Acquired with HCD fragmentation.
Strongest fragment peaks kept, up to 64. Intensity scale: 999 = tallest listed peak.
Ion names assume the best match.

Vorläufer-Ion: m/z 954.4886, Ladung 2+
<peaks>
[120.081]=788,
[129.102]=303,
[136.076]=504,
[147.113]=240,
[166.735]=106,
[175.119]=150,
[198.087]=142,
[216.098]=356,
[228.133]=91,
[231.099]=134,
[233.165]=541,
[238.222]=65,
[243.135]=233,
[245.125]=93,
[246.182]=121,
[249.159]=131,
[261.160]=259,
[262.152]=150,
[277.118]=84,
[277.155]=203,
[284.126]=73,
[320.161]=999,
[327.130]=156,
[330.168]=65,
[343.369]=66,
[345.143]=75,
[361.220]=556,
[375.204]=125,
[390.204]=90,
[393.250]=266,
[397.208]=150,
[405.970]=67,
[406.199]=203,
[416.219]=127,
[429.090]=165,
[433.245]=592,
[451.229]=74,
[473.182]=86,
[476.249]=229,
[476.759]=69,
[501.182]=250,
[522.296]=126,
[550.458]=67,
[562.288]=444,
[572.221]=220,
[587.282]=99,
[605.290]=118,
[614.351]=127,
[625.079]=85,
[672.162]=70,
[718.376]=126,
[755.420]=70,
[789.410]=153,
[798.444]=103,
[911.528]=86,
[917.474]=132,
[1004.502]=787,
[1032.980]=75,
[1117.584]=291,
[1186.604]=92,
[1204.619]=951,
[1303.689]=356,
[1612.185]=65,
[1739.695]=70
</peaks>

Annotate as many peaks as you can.
175.12	y1
262.15	y2
361.22	y3
718.38	y6
789.41	y7
917.47	y8
1004.50	y9
1117.58	y10
1204.62	y11
261.16	b2
375.20	b3
476.25	b4
605.29	b5
1303.69	b12
245.13	y2-NH3
1186.60	y11-H2O
587.28	b5-H2O
233.17	a2
198.09	int(NT-H2O)
216.10	int(NT)
228.13	int(LN)
231.10	int(TE)
243.14	int(LE)
327.13	int(NTE-H2O)
330.17	int(TEV)
345.14	int(NTE)
120.08	immonium F

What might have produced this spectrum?
1. FLNTEVSLSQALEDVSR | 99%

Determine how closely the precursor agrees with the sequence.
The computed m/z is 954.4891; the error is therefore -0.5 ppm.